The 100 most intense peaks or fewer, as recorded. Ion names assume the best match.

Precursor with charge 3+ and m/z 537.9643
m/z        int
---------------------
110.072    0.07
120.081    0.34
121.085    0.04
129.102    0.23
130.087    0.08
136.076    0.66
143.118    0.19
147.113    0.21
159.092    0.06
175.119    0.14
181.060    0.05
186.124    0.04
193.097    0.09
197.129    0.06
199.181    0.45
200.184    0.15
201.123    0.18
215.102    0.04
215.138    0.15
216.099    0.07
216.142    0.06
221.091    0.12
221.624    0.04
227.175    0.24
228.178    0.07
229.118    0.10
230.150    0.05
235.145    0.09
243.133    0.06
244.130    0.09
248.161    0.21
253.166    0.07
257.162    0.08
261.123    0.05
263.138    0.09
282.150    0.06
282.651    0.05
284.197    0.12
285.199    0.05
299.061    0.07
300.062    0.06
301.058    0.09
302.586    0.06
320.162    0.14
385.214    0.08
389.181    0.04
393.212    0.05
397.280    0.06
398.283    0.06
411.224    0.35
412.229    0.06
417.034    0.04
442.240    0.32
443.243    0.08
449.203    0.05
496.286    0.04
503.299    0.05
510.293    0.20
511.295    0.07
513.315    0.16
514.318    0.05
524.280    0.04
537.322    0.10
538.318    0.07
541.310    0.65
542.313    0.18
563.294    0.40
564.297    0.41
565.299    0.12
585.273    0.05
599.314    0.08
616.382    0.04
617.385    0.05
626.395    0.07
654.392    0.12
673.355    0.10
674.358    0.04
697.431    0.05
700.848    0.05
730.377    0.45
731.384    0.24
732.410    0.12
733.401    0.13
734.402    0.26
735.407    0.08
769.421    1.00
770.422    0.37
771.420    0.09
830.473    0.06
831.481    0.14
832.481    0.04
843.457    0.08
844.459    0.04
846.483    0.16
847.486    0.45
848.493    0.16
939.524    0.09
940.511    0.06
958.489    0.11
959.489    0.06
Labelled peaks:
- 147.113: y1 +K
- 248.161: y2 +T
- 411.224: y3 +Y
- 510.293: y4 +V
- 673.355: y5 +Y
- 730.377: y6 +G
- 843.457: y7 +L
- 958.489: y8 +D
- 442.240: b3 +[+57.0215]-IRD
- 221.624: b3^2
- 541.310: b4 +V
- 654.392: b5 +I
- 769.421: b6 +D
- 385.214: b6^2
- 939.524: b8 +LG
- 129.102: y1-H2O
- 130.087: y1-NH3
- 230.150: y2-H2O
- 393.212: y3-H2O
- 524.280: b4-NH3
- 143.118: a1
- 513.315: a4
- 626.395: a5
- 193.097: int(GY-CO)
- 201.123: int(ID-CO)
- 215.102: int(DV)
- 221.091: int(GY)
- 229.118: int(ID)
- 235.145: int(YV-CO)
- 263.138: int(YV)
- 320.162: int(GYV)
- 449.203: int(DLGY)
- 136.076: immonium Y
- 412.229: y3 M+1
- 443.243: b3 M+1
- 511.295: y4 M+1
- 514.318: a4 M+1
- 542.313: b4 M+1
- 674.358: y5 M+1
- 731.384: y6 M+1
- 770.422: b6 M+1
- 771.420: b6 M+2
- 844.459: y7 M+1
- 959.489: y8 M+1
Putative peptide: [+57.0215]-IRDVIDLGYVYTK [moderate]; or IRD[+57.0215]VIDLGYVYTK [very weak]
Too few site-determining ions to place the modification firmly.
Precursor neutral mass: 1610.871 Da

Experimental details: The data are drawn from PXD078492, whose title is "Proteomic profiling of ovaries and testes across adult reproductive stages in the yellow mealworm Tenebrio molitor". The sample was obtained from Tenebrio molitor. Sample conditions: material: ovary; time: 1 days post-eclosion. Protease used: trypsin. Mass spectrometer Q Exactive HF, fragmentation HCD.